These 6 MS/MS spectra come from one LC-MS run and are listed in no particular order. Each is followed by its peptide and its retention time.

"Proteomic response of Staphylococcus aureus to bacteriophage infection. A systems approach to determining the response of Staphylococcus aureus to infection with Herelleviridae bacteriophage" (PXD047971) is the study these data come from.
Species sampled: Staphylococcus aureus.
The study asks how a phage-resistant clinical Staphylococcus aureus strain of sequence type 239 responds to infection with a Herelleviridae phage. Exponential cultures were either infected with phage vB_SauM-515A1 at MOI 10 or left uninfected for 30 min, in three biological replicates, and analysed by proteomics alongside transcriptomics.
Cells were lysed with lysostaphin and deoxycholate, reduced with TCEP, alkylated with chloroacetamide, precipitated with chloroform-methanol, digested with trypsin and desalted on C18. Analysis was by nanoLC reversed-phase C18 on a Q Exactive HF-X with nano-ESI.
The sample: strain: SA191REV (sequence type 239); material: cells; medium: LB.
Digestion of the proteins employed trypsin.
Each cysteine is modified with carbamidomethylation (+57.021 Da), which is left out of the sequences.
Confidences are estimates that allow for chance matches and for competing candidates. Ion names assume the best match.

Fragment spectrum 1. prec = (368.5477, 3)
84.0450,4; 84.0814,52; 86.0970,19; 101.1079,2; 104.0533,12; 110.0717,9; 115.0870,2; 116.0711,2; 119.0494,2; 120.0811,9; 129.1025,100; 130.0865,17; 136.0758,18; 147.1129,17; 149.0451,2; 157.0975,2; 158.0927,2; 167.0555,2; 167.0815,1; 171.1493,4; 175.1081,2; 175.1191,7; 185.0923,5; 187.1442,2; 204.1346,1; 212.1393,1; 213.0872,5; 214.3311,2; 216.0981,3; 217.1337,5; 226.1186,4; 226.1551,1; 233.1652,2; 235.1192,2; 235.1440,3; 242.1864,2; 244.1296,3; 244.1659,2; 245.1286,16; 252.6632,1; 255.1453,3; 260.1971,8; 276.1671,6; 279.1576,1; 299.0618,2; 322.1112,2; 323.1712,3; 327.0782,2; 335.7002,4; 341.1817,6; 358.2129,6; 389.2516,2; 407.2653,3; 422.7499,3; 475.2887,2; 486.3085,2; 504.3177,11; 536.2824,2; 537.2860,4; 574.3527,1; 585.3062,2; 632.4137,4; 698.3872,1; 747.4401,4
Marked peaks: [(84.0814, "immonium K-NH3"), (86.0970, "immonium L/I"), (101.1079, "immonium K"), (104.0533, "immonium M"), (120.0811, "immonium F"), (129.1025, "y1-H2O"), (130.0865, "y1-NH3"), (147.1129, "y1"), (204.1346, "y3(2+)"), (242.1864, "y2-H2O"), (252.6632, "y4(2+)"), (260.1971, "y2"), (341.1817, "int KPD"), (358.2129, "int PFI"), (389.2516, "y3-H2O"), (407.2653, "y3"), (422.7499, "y7(2+)"), (486.3085, "y4-H2O"), (504.3177, "y4"), (585.3062, "int PDKPF"), (632.4137, "y5"), (698.3872, "int PDKPFI"), (747.4401, "y6")]
Best match: MKPDKPFIK - 99%
Retention time: 40.7 min

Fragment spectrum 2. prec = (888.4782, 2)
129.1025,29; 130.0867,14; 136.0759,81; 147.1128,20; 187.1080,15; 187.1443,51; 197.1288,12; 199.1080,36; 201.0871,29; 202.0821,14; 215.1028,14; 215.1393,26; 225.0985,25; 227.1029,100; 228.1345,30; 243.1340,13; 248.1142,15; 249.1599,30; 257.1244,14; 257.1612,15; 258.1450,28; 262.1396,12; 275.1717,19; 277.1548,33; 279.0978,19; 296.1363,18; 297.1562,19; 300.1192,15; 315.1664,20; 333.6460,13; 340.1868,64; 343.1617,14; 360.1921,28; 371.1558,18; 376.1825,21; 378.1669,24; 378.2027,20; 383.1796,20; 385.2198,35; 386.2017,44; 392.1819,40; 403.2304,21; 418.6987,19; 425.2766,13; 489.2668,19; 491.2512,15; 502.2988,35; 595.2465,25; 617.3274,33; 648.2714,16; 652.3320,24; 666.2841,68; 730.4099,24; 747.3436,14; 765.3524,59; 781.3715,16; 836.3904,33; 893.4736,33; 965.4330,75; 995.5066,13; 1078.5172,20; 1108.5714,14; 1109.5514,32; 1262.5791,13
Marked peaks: [(129.1025, "y1-H2O"), (130.0867, "y1-NH3"), (136.0759, "immonium Y"), (147.1128, "y1"), (187.1443, "a2"), (197.1288, "b2-H2O"), (215.1393, "b2"), (262.1396, "y2"), (376.1825, "y3"), (489.2668, "y4"), (652.3320, "y5"), (781.3715, "y6"), (995.5066, "y8"), (1109.5514, "y9")]
Best match: TIPELINTIEYLNDK - 98%
Retention time: 107.0 min

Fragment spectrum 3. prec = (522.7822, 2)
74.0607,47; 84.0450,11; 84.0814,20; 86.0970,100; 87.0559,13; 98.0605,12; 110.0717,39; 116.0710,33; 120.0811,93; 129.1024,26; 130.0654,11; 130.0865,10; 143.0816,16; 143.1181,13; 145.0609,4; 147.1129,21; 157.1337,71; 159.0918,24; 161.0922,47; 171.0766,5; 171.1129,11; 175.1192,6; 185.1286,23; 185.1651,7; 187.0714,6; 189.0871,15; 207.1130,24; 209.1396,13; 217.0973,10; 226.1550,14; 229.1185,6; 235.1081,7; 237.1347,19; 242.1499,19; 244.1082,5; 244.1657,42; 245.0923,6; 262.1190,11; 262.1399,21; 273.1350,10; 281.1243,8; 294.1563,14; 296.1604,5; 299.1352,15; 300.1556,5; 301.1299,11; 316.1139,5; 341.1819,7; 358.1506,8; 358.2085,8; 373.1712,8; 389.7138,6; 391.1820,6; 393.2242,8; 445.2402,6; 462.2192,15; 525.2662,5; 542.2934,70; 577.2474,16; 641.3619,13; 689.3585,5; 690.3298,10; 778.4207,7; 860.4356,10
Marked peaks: [(84.0450, "immonium E-H2O"), (84.0814, "immonium K-NH3"), (86.0970, "immonium L/I"), (129.1024, "y1-H2O"), (130.0865, "y1-NH3"), (147.1129, "y1"), (157.1337, "a2"), (185.1286, "b2"), (242.1499, "b3"), (262.1399, "y2"), (300.1556, "int LDA"), (316.1139, "int DAE"), (373.1712, "y3-H2O"), (391.1820, "y3"), (462.2192, "y4"), (577.2474, "y5"), (690.3298, "y6"), (860.4356, "y8")]
Best match: ALGLLDAEDK - 99%
Retention time: 68.7 min

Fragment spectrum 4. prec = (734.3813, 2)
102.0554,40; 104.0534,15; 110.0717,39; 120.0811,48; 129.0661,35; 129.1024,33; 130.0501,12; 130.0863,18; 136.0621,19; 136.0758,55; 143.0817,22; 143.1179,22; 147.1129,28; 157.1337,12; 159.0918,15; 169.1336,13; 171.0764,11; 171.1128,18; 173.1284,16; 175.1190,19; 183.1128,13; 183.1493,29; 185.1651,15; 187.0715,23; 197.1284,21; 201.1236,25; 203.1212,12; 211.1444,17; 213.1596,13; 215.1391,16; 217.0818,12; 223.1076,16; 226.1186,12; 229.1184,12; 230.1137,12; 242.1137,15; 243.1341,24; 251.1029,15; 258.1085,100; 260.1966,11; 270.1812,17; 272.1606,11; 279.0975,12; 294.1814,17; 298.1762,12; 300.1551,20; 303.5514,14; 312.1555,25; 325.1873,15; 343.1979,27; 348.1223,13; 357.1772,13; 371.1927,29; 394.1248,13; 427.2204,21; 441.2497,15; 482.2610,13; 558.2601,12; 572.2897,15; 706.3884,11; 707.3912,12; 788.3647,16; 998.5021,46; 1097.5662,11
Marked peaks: [(102.0554, "immonium E"), (104.0534, "immonium M"), (120.0811, "immonium F"), (129.0661, "b2"), (129.1024, "y1-H2O"), (130.0863, "y1-NH3"), (147.1129, "y1"), (230.1137, "a3"), (258.1085, "b3"), (294.1814, "y2"), (298.1762, "int PLS"), (300.1551, "int GEI"), (343.1979, "a4"), (348.1223, "int SEM"), (371.1927, "b4"), (427.2204, "int PLSE"), (441.2497, "y3"), (558.2601, "int PLSEM"), (572.2897, "y4"), (788.3647, "y6"), (998.5021, "y8"), (1097.5662, "y9")]
Best match: AGEIVPLSEMFFK - 99%
Retention time: 107.8 min

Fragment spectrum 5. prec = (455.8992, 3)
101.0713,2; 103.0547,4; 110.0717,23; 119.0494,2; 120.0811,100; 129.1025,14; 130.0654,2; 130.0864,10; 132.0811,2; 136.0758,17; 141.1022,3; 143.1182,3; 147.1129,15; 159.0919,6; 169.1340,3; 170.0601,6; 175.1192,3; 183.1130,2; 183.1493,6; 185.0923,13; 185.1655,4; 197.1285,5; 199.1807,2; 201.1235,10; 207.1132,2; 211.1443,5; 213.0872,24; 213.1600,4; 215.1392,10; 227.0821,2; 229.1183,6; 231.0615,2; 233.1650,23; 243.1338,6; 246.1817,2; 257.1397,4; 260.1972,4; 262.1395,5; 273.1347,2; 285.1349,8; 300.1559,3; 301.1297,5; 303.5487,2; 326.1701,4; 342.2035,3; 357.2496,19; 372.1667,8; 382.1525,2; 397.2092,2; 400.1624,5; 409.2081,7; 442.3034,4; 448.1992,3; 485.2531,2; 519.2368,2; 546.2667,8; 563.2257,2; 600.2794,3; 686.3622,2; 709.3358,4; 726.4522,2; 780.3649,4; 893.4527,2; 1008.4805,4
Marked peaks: [(110.0717, "immonium H"), (120.0811, "immonium F"), (129.1025, "y1-H2O"), (130.0864, "y1-NH3"), (136.0758, "immonium Y"), (147.1129, "y1"), (183.1493, "int LP-CO"), (185.0923, "int PD-CO"), (201.1235, "int DI-CO"), (211.1443, "int LP"), (213.0872, "int PD"), (229.1183, "int DI"), (233.1650, "a2"), (257.1397, "int HF-CO"), (262.1395, "y2"), (273.1347, "int YH-CO"), (285.1349, "int HF"), (300.1559, "int DIA"), (301.1297, "int YH"), (326.1701, "int LPD"), (372.1667, "int AYH"), (397.2092, "int PDIA"), (400.1624, "int HFD"), (409.2081, "y3"), (448.1992, "int YHF"), (485.2531, "int IAYH"), (519.2368, "int AYHF"), (546.2667, "y4"), (563.2257, "int YHFD"), (709.3358, "y5"), (780.3649, "y6"), (893.4527, "y7"), (1008.4805, "y8")]
Best match: FLPDIAYHFDK - 99%
Retention time: 80.1 min

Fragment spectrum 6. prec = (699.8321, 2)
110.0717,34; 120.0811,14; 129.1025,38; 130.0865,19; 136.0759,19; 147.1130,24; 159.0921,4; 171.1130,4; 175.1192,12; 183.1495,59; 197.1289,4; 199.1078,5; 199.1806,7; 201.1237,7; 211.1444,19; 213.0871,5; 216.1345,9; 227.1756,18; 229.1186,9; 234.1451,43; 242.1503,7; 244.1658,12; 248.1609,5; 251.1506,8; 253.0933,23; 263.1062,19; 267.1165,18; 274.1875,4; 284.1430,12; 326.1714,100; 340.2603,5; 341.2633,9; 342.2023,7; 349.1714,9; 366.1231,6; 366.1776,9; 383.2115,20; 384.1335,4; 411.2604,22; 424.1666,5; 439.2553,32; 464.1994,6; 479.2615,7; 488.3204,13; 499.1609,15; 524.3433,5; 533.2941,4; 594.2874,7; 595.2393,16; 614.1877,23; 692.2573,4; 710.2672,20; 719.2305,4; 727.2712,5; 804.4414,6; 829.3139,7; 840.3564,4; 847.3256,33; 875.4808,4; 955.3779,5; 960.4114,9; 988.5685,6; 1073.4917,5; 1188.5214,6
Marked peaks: [(110.0717, "immonium H"), (129.1025, "y1-H2O"), (130.0865, "y1-NH3"), (147.1130, "y1"), (183.1495, "a2"), (199.1806, "int LI-CO"), (201.1237, "int LD-CO"), (211.1444, "b2"), (216.1345, "y2-H2O"), (227.1756, "int LI"), (229.1186, "int LD"), (234.1451, "y2"), (251.1506, "int IH"), (253.0933, "int HD"), (326.1714, "b3"), (342.2023, "int LDL"), (349.1714, "y3"), (366.1776, "int IHD"), (384.1335, "int HDM"), (411.2604, "a4"), (424.1666, "y7(2+)"), (439.2553, "b4"), (464.1994, "y4"), (479.2615, "int DLIH"), (499.1609, "int HDMD"), (595.2393, "y5"), (692.2573, "y6-H2O"), (710.2672, "y6"), (829.3139, "y7-H2O"), (847.3256, "y7"), (960.4114, "y8"), (1073.4917, "y9"), (1188.5214, "y10")]
Best match: PLDLIHDMDDSK - 99%
Retention time: 70.1 min